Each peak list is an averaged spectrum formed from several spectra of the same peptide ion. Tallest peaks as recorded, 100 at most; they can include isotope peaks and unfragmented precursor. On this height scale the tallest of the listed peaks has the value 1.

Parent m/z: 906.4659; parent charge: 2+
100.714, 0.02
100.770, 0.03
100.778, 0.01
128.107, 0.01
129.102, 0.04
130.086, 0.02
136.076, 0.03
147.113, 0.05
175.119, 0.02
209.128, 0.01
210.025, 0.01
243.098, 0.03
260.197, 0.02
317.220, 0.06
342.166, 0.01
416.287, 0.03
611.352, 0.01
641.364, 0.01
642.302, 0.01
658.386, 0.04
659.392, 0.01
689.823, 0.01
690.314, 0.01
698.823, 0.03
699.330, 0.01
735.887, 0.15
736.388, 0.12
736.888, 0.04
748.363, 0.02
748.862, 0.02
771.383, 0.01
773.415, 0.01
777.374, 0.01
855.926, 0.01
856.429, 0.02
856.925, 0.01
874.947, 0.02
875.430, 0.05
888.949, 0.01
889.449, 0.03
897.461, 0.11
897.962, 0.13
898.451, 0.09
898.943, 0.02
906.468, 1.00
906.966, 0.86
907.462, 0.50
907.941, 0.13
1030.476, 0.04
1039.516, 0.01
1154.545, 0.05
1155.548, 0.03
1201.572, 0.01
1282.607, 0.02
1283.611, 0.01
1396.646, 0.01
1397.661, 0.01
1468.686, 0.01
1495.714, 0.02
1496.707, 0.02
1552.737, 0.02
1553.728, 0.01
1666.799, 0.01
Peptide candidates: {"[Acetyl]-LADLRGQNEDQNVGIK": 0.99}
Mods: acetylation on the N-terminus; Elemental formula: C75H126N24O28; Monoisotopic mass: 1810.9173 Da; Matched intensity: 88%; Order not fixed by the main ion series: L1-D3, L4-R5, G6-E9
Ions assigned: y1 (147.113), y2 (260.197), y3 (317.220), y4 (416.287), y6 (658.386), y7 (773.415), y11 (1201.572), y13^2+ (735.887), b3 (342.166), b5 (611.352), b9 (1039.516), b10 (1154.545), b11 (1282.607), b12 (1396.646), b12^2+ (698.823), b13 (1495.714), b13^2+ (748.363), b14 (1552.737), y1-H2O (129.102), y1-NH3 (130.086), y6-NH3 (641.364), b2-H2O (209.128), b12-H2O^2+ (689.823), b12-NH3^2+ (690.314), a1 (128.107), parent-H2O^2+ (897.461), parent^2+ (906.468), y6 13C (659.392), b12^2+ 13C (699.330), y13^2+ 13C (736.388), y13^2+ 13C2 (736.888), b13^2+ 13C (748.862), parent-H2O^2+ 13C (897.962), parent-H2O^2+ 13C2 (898.451), parent-H2O^2+ 13C3 (898.943), parent^2+ 13C (906.966), parent^2+ 13C2 (907.462), b10 13C (1155.548), b11 13C (1283.611), b12 13C (1397.661), b13 13C (1496.707), b14 13C (1553.728)

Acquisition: The sample material stems from Escherichia coli. Fragmentation: HCD.